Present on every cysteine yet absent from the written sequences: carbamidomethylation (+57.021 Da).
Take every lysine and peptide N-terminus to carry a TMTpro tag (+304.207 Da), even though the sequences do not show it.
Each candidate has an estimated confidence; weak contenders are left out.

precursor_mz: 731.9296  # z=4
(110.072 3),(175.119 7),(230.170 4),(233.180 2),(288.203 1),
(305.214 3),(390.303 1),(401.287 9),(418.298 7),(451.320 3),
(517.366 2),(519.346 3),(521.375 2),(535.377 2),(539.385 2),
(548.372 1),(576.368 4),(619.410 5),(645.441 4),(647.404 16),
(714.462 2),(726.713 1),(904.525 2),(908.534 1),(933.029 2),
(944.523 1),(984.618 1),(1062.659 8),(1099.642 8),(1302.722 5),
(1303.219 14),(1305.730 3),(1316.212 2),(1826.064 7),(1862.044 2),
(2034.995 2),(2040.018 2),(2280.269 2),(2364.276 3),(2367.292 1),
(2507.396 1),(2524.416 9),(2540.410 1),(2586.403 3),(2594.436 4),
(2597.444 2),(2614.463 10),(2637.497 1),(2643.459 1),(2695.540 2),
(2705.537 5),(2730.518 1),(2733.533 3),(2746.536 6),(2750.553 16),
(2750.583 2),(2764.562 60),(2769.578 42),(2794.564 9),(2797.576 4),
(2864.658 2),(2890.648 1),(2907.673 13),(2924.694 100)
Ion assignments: 175.119 is y1 | 288.203 is y2 | 305.214 is whole tag | 401.287 is y3 | 645.441 is b3 | 904.525 is y10-H2O++ | 984.618 is b6 | 1062.659 is y6 | 1099.642 is b7 | 1826.064 is y10 | 2280.269 is y14 | 2507.396 is b14-NH3 | 2524.416 is b14 | 2637.497 is b15 | 2750.583 is b16 | 2924.694 is prec
Proposed sequence: ALRPLEDKSEDNKDILR
Assignment confidence: 90%
Mods: only the fixed ones; Monoisotopic mass: 2923.6913 Da; Bonds covered: 7 of 16; From protein: Major vault protein (MVP, A0A9F2NVN6); Residues: 336-352; Species: Python bivittatus; Residues whose order the peaks leave open: A1-R3, P4-E6, K8-D11, N12-D14

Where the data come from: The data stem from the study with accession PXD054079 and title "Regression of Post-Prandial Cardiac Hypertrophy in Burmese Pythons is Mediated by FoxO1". Material from Python bivittatus was analysed. The protease used was trypsin. The data come from Q Exactive HF-X. Fragment m/z values are singly charged equivalents where a charge could be assigned, and as recorded otherwise.